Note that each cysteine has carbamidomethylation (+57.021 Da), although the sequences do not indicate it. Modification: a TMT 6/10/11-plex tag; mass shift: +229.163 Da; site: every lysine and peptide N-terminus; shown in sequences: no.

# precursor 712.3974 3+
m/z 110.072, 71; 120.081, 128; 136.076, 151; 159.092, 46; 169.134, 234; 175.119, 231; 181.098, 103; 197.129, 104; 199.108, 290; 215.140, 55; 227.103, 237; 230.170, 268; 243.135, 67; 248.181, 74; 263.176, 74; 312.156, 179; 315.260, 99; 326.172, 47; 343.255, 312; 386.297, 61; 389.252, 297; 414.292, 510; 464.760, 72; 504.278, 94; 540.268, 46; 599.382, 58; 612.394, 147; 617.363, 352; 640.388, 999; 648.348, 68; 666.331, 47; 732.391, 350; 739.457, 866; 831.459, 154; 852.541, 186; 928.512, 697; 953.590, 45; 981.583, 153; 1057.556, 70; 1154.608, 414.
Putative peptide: LAPEVLEPEPVDIDTIR
ID confidence: 99%
Chemical formula: C93[13C]4H160N21[15N]O31
Theoretical neutral mass: 2134.1724 Da
Cleavages seen: 14 of 16
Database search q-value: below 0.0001
Protein: General transcription factor IIE subunit 1 (TfIIEalpha, O96880)
Residues: 213-229
Taxon: Drosophila melanogaster
Neutral mass: 2134.170 Da
Residues the ladder does not order: P3-E4, T15-I16
Peak identities: internal PV-CO at 169.134 | y1 at 175.119 | internal PV at 197.129 | internal PE-CO at 199.108 | internal TI at 215.140 | internal PE at 227.103 | whole tag at 230.170 | internal LE at 243.135 | internal PVD at 312.156 | a1 at 315.260 | internal PEV at 326.172 | b1 at 343.255 | a2 at 386.297 | y3 at 389.252 | b2 at 414.292 | y8++ at 464.760 | y4 at 504.278 | internal PVDID at 540.268 | a4 at 612.394 | y5 at 617.363 | b4 at 640.388 | y6 at 732.391 | b5 at 739.457 | y7 at 831.459 | b6 at 852.541 | y8 at 928.512 | a7 at 953.590 | b7 at 981.583 | y9 at 1057.556 | y10 at 1154.608

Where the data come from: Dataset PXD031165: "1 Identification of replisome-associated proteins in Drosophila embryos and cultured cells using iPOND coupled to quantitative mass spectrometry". The analysed material came from Drosophila melanogaster. Recorded for this sample: extract: iPOND streptavidin pull-down of EdU-labelled nascent chromatin; multiplexed conditions: EdU pulse and thymidine chase replicates. Protease used: trypsin. Fragmentation = HCD.